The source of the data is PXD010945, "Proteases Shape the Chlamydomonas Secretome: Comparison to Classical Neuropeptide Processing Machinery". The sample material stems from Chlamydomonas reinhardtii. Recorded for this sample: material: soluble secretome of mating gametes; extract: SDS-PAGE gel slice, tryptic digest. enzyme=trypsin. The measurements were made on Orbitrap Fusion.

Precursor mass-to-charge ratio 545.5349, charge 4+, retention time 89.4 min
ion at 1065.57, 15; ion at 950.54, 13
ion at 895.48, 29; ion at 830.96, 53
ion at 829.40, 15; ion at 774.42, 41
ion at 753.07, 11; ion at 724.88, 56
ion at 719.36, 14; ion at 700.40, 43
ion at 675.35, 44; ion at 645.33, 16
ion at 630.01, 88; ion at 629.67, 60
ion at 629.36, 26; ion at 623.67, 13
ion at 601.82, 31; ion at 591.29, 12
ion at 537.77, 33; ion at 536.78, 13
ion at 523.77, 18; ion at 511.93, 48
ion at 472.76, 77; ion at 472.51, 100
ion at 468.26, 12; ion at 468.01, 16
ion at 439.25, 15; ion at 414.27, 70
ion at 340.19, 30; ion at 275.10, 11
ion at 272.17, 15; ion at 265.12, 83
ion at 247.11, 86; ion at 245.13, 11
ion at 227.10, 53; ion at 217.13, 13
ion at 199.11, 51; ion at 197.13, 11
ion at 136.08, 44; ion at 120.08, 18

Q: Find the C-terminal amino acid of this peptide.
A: Lysine [K].

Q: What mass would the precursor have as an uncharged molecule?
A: 2178.110 Da = 4 × (m/z − 1.00728).

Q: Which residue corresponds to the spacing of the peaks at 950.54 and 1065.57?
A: The distance between the peaks is 115.03, which fits the residue mass of aspartate (D), 115.03.

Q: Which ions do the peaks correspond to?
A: y_4+ 414.27 | y_6+ +SQ 629.36 | y_7+ +A 700.40 | y_9+ +HI 950.54 | y_10+ +D 1065.57 | y_11++ +H 601.82 | y_12++ +F 675.35 | y_13++ +V 724.88 | y_14++ +V 774.42 | y_15++ +L 830.96 | y_16++ +E 895.48 | y_17+++ +P 629.67 | y_17++++ 472.51 | b_2-H2O+ 275.10 | a_2+ 265.12 | internal-PE-CO 199.11 | internal-PE 227.10 | internal-PEL 340.19 | internal-PELV 439.25 | Imm-F 120.08 | Imm-Y 136.08 | y_17++++ isotope 472.76 | y_17+++ isotope 630.01

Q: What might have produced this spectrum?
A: EYPELVVFHDHIASQPGIK 0.99